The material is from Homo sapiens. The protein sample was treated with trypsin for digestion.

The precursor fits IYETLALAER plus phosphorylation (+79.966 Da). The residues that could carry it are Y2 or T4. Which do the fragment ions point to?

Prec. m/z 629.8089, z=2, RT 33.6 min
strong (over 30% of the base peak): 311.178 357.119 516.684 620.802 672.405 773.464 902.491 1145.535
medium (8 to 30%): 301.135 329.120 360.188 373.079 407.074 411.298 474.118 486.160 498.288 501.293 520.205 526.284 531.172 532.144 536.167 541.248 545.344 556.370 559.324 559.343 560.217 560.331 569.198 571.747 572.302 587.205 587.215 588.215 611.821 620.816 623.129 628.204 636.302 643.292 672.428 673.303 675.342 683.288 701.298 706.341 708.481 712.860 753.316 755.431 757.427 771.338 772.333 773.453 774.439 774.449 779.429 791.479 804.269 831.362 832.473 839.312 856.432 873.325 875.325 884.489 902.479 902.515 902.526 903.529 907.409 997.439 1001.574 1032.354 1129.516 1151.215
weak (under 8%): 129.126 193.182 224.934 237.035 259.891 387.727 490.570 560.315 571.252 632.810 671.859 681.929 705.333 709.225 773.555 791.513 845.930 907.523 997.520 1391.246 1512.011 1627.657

The observation of b2 at 357.119, b3 at 486.160 and y8 at 902.491 is consistent with Y2 and inconsistent with T4. The modification lies on Y2, hence IY(ph)ETLALAER.

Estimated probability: 99%
Fragment matches: [(559.324, "y5"), (672.405, "y6"), (773.453, "y7"), (902.491, "y8"), (1145.535, "y9"), (357.119, "b2"), (486.160, "b3"), (587.215, "b4"), (771.338, "b6"), (755.431, "y7-H2O"), (884.489, "y8-H2O"), (569.198, "b4-H2O"), (753.316, "b6-H2O"), (329.120, "a2"), (620.802, "precursor-H2O++")]